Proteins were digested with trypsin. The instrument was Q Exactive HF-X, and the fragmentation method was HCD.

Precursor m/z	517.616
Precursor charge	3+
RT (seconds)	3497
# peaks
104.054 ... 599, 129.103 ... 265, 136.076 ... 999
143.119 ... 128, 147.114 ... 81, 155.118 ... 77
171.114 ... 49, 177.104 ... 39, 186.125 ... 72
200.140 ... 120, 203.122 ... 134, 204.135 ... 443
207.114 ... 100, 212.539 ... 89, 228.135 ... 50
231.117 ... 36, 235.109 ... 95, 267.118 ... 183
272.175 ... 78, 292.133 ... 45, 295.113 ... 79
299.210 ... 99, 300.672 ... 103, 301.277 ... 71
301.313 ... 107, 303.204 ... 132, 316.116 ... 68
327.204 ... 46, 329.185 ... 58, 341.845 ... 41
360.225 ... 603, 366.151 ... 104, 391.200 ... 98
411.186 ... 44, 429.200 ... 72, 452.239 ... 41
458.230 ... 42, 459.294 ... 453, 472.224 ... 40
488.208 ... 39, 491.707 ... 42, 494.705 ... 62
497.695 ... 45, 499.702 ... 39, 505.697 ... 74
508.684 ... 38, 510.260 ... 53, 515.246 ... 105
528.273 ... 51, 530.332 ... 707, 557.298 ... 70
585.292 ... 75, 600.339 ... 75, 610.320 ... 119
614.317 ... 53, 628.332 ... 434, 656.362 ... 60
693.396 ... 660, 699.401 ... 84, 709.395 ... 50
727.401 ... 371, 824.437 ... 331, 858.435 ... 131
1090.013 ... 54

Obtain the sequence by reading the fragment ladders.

The precursor's neutral mass is 1549.826 Da, given m/z 517.616 and charge 3+.

With water plus a proton (19.018) as the starting point, the y ladder from the C-terminus reads:
y1 147.114: +128.096 = K
y2 204.135: +57.021 = G
y3 303.204: +99.069 = V
y4 360.225: +57.021 = G
y5 459.294: +99.069 = V
y6 530.332: +71.038 = A
y7 693.396: +163.064 = Y
y8 824.437: +131.041 = M
Interval from the last y ion to the full peptide (MH+): 726.40 = a gap that this step does not resolve

b ladder (N-terminus first), start = proton (1.007):
b2 200.140: +199.133 = possibly A + K
b3 329.185: +129.045 = E
b4 458.230: +129.045 = E
b5 515.246: +57.016 = G
b6 628.332: +113.086 = L/I
b7 727.401: +99.069 = V
b8 858.435: +131.034 = M

That gives <gap 199.133>EEGLVMYAVGVGK; these steps do not settle the rest. I and L are not distinguished.

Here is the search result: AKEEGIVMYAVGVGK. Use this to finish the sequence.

199.133: AK, 199.132 by calculation
Peptide mass: 1549.817 Da (calculated).

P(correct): 0.99
Ion assignments: 147.114 y1 | 204.135 y2 | 303.204 y3 | 360.225 y4 | 459.294 y5 | 530.332 y6 | 693.396 y7 | 824.437 y8 | 200.140 b2 | 329.185 b3 | 458.230 b4 | 515.246 b5 | 628.332 b6 | 727.401 b7 | 858.435 b8 | 129.103 y1-H2O | 186.125 y2-H2O | 610.320 b6-H2O | 709.395 b7-H2O | 600.339 a6 | 143.119 int. GI-CO | 171.114 int. GI | 203.122 int. VM-CO | 207.114 int. YA-CO | 228.135 int. AVG | 231.117 int. VM | 235.109 int. YA | 267.118 int. MY-CO | 295.113 int. MY | 316.116 int. EEG | 327.204 int. AVGV | 366.151 int. MYA | 391.200 int. YAVG | 429.200 int. EEGI | 104.054 imm M | 136.076 imm Y